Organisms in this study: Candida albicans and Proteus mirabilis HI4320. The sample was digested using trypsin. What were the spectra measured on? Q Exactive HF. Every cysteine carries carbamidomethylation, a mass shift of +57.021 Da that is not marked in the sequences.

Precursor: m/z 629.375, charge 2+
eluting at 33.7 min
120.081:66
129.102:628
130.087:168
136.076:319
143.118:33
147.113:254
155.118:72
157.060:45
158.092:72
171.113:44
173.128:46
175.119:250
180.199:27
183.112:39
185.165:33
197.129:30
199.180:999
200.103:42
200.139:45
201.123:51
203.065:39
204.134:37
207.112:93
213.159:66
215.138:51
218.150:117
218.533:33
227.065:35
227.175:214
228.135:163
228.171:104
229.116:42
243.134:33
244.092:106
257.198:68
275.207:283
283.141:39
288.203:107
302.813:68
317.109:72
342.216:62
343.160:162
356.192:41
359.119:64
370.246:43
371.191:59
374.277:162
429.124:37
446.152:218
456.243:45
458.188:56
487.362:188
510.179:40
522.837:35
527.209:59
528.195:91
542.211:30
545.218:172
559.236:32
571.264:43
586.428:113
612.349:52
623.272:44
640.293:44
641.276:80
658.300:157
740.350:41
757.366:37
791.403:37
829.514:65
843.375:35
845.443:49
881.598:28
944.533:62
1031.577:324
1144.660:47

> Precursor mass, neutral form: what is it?
In daltons, 1256.735, from (m/z − 1.00728) × 2.

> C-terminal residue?
Lysine, symbol K.

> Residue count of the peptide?
The peptide is 11 residues long.

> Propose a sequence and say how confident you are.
{"LLSDNEVLVKK": "very strong, 99%"}

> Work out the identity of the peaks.
147.11 y1 | 275.21 y2 | 374.28 y3 | 487.36 y4 | 586.43 y5 | 829.51 y7 | 944.53 y8 | 1031.58 y9 | 1144.66 y10 | 227.18 b2 | 129.10 y1-H2O | 130.09 y1-NH3 | 257.20 y2-H2O | 199.18 a2 | 317.11 internal SDN | 343.16 internal NEV | 359.12 internal DNE | 446.15 internal SDNE | 456.24 internal NEVL | 458.19 internal DNEV

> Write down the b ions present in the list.
b2.

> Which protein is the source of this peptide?
Phosphoribosylaminoimidazole-succinocarboxamide synthase (purC, B4EY76, Proteus mirabilis), residues 73 to 83.